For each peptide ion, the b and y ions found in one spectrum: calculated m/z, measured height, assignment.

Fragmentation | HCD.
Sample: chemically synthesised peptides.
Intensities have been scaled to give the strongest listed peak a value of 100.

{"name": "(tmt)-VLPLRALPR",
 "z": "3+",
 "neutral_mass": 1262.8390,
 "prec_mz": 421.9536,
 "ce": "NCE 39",
 "data": [[442.323, 100, "b2"], [329.239, 39, "b1"], [456.293, 37, "y4"], [404.784, 29, "b5 2+"], [175.119, 27, "y1"], [496.845, 21, "b7 2+"], [440.303, 20, "b6 2+"], [272.172, 19, "y2"], [468.311, 17, "y8 2+"], [411.769, 13, "y7 2+"], [385.256, 9, "y3"], [652.460, 6, "b4"], [545.371, 5, "b8 2+"], [822.531, 3, "y7"], [306.701, 2, "y5 2+"], [539.375, 2, "b3"], [363.243, 1, "y6 2+"], [808.561, 1, "b5"]]}

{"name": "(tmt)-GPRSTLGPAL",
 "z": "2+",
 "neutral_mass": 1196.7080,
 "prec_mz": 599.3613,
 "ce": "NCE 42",
 "data": [[498.295, 100, "b8 2+"], [449.769, 91, "b7 2+"], [300.192, 76, "y3"], [898.531, 70, "b7"], [533.814, 50, "b9 2+"], [364.716, 37, "b5 2+"], [287.192, 28, "b1"], [357.213, 22, "y4"], [421.258, 20, "b6 2+"], [728.425, 19, "b5"], [203.139, 17, "y2"], [132.102, 16, "y1"], [841.509, 15, "b6"], [911.531, 11, "y9"], [995.584, 6, "b8"], [540.346, 5, "b3"], [627.378, 5, "b4"], [384.244, 4, "b2"], [1066.621, 3, "b9"]]}

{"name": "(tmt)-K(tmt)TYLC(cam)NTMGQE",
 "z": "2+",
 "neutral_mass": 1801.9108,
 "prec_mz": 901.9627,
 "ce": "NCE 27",
 "data": [[670.376, 100, "b7 2+"], [828.436, 82, "b10 2+"], [735.896, 70, "b8 2+"], [764.407, 49, "b9 2+"], [619.852, 29, "b6 2+"], [587.428, 12, "b1"], [964.623, 12, "b4"], [562.831, 11, "b5 2+"], [276.119, 9, "y2"], [851.539, 9, "b3"], [1238.697, 9, "b6"], [464.181, 8, "y4"], [1339.744, 8, "b7"], [333.140, 7, "y3"], [688.476, 5, "b2"], [1124.654, 5, "b5"], [1470.785, 5, "b8"], [565.229, 4, "y5"], [1527.806, 4, "b9"], [839.302, 3, "y7"], [679.272, 2, "y6"]]}

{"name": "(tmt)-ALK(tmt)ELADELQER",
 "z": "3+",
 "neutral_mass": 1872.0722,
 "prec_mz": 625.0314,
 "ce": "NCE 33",
 "data": [[600.374, 100, "b7 2+"], [664.895, 89, "b8 2+"], [674.347, 51, "y5"], [175.119, 44, "y1"], [450.800, 39, "b4 2+"], [849.988, 31, "b11 2+"], [721.437, 29, "b9 2+"], [507.342, 26, "b5 2+"], [785.466, 23, "b10 2+"], [545.304, 21, "y4"], [542.860, 17, "b6 2+"], [786.943, 17, "y11 2+"], [301.207, 13, "b1"], [973.495, 11, "y8"], [386.278, 10, "b3 2+"], [730.401, 10, "y10 2+"], [789.374, 10, "y6"], [414.291, 9, "b2"], [1102.537, 6, "y9"], [304.162, 1, "y2"], [432.220, 1, "y3"]]}

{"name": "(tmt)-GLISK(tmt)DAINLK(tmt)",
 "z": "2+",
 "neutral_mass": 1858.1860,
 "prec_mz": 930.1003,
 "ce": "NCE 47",
 "data": [[400.276, 100, "b2"], [287.192, 92, "b1"], [376.276, 43, "y1"], [1072.677, 42, "b6"], [513.360, 40, "b3"], [536.842, 21, "b6 2+"], [489.360, 16, "y2"], [603.403, 16, "y3"], [600.392, 15, "b4"], [787.524, 9, "y5"], [1143.714, 7, "b7"], [957.650, 6, "b5"], [1370.841, 3, "b9"], [685.924, 2, "b9 2+"], [902.551, 2, "y6"], [1256.798, 2, "b8"], [479.328, 1, "b5 2+"], [628.903, 1, "b8 2+"]]}

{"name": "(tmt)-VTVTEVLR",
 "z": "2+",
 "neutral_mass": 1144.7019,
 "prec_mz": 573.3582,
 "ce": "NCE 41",
 "data": [[175.119, 100, "y1"], [759.445, 90, "b5"], [817.478, 35, "y7"], [630.402, 34, "b4"], [329.239, 33, "b1"], [529.355, 32, "b3"], [430.286, 30, "b2"], [387.271, 29, "y3"], [858.513, 23, "b6"], [716.430, 12, "y6"], [288.203, 10, "y2"], [617.362, 9, "y5"], [516.314, 6, "y4"]]}

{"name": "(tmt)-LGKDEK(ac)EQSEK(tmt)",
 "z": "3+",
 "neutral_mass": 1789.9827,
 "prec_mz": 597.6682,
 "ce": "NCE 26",
 "data": [[592.350, 100, "y3"], [600.327, 32, "b8 2+"], [536.298, 31, "b7 2+"], [376.276, 30, "y1"], [720.409, 30, "y4"], [505.318, 27, "y2"], [849.452, 22, "y5"], [471.777, 20, "b6 2+"], [643.843, 12, "b9 2+"], [643.398, 11, "b4"], [772.440, 11, "b5"], [510.282, 10, "y6 2+"], [1071.588, 7, "b7"], [942.546, 6, "b6"], [360.708, 5, "y4 2+"], [708.364, 5, "b10 2+"], [528.371, 4, "b3"], [574.803, 4, "y7 2+"], [1019.557, 3, "y6"]]}

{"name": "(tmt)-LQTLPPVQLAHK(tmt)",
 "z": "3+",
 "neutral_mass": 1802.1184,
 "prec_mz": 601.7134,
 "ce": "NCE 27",
 "data": [[685.445, 100, "b4"], [513.335, 79, "y2"], [559.848, 57, "y8 2+"], [584.372, 50, "y3"], [257.171, 36, "y2 2+"], [376.276, 36, "y1"], [292.690, 29, "y3 2+"], [349.232, 21, "y4 2+"], [413.261, 21, "y5 2+"], [697.456, 21, "y4"], [572.361, 14, "b3"], [978.619, 14, "b7"], [714.432, 7, "b11 2+"], [825.514, 7, "y5"], [1106.677, 7, "b8"]]}

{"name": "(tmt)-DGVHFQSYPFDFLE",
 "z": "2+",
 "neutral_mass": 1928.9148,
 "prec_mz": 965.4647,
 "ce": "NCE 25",
 "data": [[761.862, 100, "b11 2+"], [835.396, 82, "b12 2+"], [1163.568, 50, "b8"], [767.361, 43, "y6"], [891.938, 41, "b13 2+"], [582.288, 16, "b8 2+"], [913.473, 16, "b6"], [704.348, 12, "b10 2+"], [1000.505, 12, "b7"], [638.346, 11, "b4"], [930.424, 7, "y7"], [501.287, 6, "b3"], [261.145, 5, "y2"], [500.756, 5, "b7 2+"], [630.814, 5, "b9 2+"], [345.197, 3, "b1"], [1522.716, 3, "b11"], [408.213, 2, "y3"], [1407.689, 2, "b10"], [1429.642, 2, "y11"], [1017.456, 1, "y8"], [1292.583, 1, "y10"], [1669.785, 1, "b12"]]}

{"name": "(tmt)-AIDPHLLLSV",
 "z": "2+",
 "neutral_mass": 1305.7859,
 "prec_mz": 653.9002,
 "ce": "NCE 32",
 "data": [[529.318, 100, "b3"], [382.219, 88, "b5 2+"], [438.761, 81, "b6 2+"], [495.303, 46, "b7 2+"], [551.845, 10, "b8 2+"], [626.371, 9, "b4"], [778.482, 7, "y7"], [763.430, 6, "b5"], [595.361, 4, "b9 2+"], [205.118, 3, "y2"], [301.207, 2, "b1"], [414.291, 2, "b2"], [876.514, 2, "b6"], [318.202, 1, "y3"]]}

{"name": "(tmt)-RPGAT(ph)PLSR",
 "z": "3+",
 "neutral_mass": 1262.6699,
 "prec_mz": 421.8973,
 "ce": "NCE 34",
 "data": [[472.288, 100, "y4"], [175.119, 33, "y1"], [375.235, 20, "y3"], [306.195, 10, "b4 2+"], [270.676, 9, "b3 2+"], [193.639, 8, "b1 2+"], [262.151, 8, "y2"], [236.648, 6, "y4 2+"], [396.702, 5, "b5 2+"], [386.271, 4, "b1"], [540.346, 2, "b3"]]}

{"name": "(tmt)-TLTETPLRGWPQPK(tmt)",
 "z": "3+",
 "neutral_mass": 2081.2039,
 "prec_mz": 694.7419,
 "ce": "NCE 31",
 "data": [[674.392, 100, "b4"], [473.328, 83, "y2"], [704.917, 70, "y10 2+"], [698.440, 62, "y4"], [876.504, 38, "y13 2+"], [775.440, 35, "b5"], [571.343, 32, "b8 2+"], [941.541, 27, "y6"], [331.218, 25, "b1"], [819.962, 25, "y12 2+"], [805.449, 22, "b12 2+"], [376.276, 20, "y1"], [444.302, 18, "b2"], [349.724, 15, "y4 2+"], [692.893, 15, "b10 2+"], [545.350, 12, "b3"], [654.393, 12, "y9 2+"], [769.438, 12, "y11 2+"], [599.853, 8, "b9 2+"], [884.519, 8, "y5"], [985.577, 8, "b7"], [601.387, 5, "y3"], [741.419, 5, "b11 2+"], [442.763, 2, "y5 2+"], [549.325, 2, "y7 2+"], [1384.779, 2, "b10"]]}